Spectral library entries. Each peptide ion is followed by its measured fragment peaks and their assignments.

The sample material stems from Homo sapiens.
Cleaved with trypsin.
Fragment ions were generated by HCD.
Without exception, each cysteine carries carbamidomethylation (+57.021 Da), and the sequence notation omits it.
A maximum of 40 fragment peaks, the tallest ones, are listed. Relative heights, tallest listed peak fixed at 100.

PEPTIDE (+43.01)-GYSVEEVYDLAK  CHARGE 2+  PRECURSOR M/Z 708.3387
[120.081,9]
[129.102,17] <y1-H2O>
[130.086,6] <y1-NH3>
[136.076,100] <Y immonium>
[147.113,14] <y1>
[159.113,8] <int(SV-CO)>
[175.119,12]
[187.108,8] <int(SV)>
[193.097,15]
[201.123,7] <y2-NH3>
[215.139,9]
[218.150,13] <y2>
[226.119,7]
[228.134,11]
[229.118,11] <int(VE)>
[229.154,7]
[233.092,10] <int(YS-H2O)>
[251.103,6] <int(YS)>
[259.093,13] <int(EE)>
[264.098,27] <b2>
[279.098,7] <int(YD)>
[290.114,24]
[300.156,6] <int(DLA)>
[316.150,6] <int(SVE)>
[331.234,19] <y3>
[333.119,85] <b3-H2O>
[340.150,8] <int(VEE-H2O)>
[351.131,12] <b3>
[358.161,16] <int(VEE)>
[359.175,8]
[378.166,14] <int(VYD)>
[392.182,6] <int(EVY)>
[432.187,14] <b4-H2O>
[446.261,18] <y4>
[609.325,23] <y5>
[636.255,8]
[837.430,11] <y7>
[966.478,42] <y8>
[1065.544,11] <y9>
[1152.589,9] <y10>
Probability: 99%

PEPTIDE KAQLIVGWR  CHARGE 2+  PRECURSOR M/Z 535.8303
[129.103,66]
[155.119,7]
[158.094,6] <y1-NH3>
[159.093,5] <W immonium>
[175.120,22] <y1>
[182.130,9] <b2-H2O>
[183.114,8] <b2-NH3>
[195.114,10]
[200.105,10]
[200.141,13] <b2>
[212.141,6] <b4-H2O++>
[242.152,6]
[244.110,6]
[310.189,13] <b3-H2O>
[311.169,11]
[313.189,10] <int(AQL)>
[344.175,5] <y2-NH3>
[401.197,7] <y3-NH3>
[418.223,22] <y3>
[424.258,9] <b4-NH3>
[500.266,6] <y4-NH3>
[501.268,6]
[517.292,31] <y4>
[518.295,37]
[521.286,5]
[630.377,31] <y5>
[631.380,51]
[634.372,6]
[743.462,23] <y6>
[744.464,56]
[747.456,6]
[854.507,11]
[855.501,17]
[871.521,13] <y7>
[872.524,59]
[875.520,5]
[942.559,14] <y8>
[943.562,100]
[946.554,9]
[953.545,8]
Probability: 99%

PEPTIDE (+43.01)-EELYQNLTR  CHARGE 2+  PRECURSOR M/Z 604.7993
[120.081,6]
[129.103,4]
[136.076,27] <Y immonium>
[145.061,28] <a1>
[158.093,4] <y1-NH3>
[173.056,91] <b1>
[175.119,22] <y1>
[197.129,5] <int(LT-H2O)>
[201.124,3]
[211.144,3]
[215.139,11] <int(LT)>
[229.155,6]
[231.098,6]
[241.082,6]
[243.109,4] <int(QN)>
[243.134,4] <int(EL)>
[249.160,6]
[259.093,11]
[276.167,13] <y2>
[284.088,4] <b2-H2O>
[292.130,9] <int(YQ)>
[302.099,51] <b2>
[356.193,4] <int(QNL)>
[387.188,3] <a3>
[389.199,3] <y6-NH3++>
[389.252,9] <y3>
[393.181,4]
[406.172,7] <int(YQN)>
[415.183,12] <b3>
[486.268,6] <y4-NH3>
[503.294,31] <y4>
[613.342,4] <y5-H2O>
[614.325,11] <y5-NH3>
[631.353,55] <y5>
[759.380,5]
[777.389,6] <y6-NH3>
[794.417,100] <y6>
[907.501,34] <y7>
[1018.534,4] <y8-H2O>
[1036.543,27] <y8>
Probability: 99%